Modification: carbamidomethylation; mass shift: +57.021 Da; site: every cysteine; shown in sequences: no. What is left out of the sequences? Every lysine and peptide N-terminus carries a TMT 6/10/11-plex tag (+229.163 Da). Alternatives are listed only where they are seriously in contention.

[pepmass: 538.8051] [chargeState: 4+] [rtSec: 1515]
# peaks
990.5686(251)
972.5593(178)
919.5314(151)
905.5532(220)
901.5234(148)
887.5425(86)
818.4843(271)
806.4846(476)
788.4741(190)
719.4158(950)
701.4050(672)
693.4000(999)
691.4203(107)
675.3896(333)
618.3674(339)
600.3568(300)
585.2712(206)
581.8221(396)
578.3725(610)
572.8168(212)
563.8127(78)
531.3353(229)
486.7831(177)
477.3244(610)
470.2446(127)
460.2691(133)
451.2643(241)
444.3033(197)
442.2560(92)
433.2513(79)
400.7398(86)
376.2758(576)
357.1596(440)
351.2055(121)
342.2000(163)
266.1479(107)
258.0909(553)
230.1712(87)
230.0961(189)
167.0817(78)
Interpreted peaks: y_1 376.28; y_2 477.32; y_3 578.37; y_4 693.40; y_5 806.48; y_6 905.55; y_8++ 581.82; b_2 444.30; b_3 531.34; b_4 618.37; b_5 719.42; b_6 818.48; b_7 919.53; b_8 990.57; y_4-H2O 675.39; y_5-H2O 788.47; y_6-H2O 887.54; y_8-H2O++ 572.82; b_4-H2O 600.36; b_5-H2O 701.41; b_7-H2O 901.52; b_8-H2O 972.56; a_5 691.42; int. PC-CO 230.10; int. PC 258.09; int. PCV 357.16; int. PCVL 470.24; int. PCVLD 585.27; cleaved tag 230.17
Hits:
1. TISSTVTAPCVLDTTK - 99%
PTMs: only the fixed ones; Share of listed intensity explained: 88%; Backbone bonds with an ion: 13 of 15; Precursor neutral mass: 2151.191 Da

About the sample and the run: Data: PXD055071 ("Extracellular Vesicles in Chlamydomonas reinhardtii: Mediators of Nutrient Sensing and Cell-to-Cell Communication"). Origin (species): Chlamydomonas reinhardtii. Digestion: trypsin. Instrument: Orbitrap Fusion, HCD.